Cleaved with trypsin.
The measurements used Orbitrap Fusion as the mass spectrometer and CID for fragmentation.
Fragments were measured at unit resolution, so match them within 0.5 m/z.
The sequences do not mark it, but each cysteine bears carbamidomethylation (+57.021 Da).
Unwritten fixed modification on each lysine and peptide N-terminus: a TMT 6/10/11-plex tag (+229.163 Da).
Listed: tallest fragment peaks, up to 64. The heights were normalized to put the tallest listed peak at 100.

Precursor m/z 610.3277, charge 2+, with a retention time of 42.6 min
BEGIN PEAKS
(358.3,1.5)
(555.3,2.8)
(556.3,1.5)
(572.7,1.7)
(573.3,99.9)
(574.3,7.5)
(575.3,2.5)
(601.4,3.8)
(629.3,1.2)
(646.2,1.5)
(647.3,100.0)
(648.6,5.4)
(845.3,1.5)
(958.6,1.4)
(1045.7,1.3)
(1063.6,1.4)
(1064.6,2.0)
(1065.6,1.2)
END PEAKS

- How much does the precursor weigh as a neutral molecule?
  Computed: 1218.641 Da. Method: (m/z − 1.00728) × 2.

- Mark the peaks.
  647.3 = b5, 573.3 = y5, 574.3 = y5 13C, 601.4 = p-H2O(2+), 555.3 = y5-H2O, 958.6 = b8, 629.3 = b5-H2O

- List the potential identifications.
  GASSDPTLSR 99%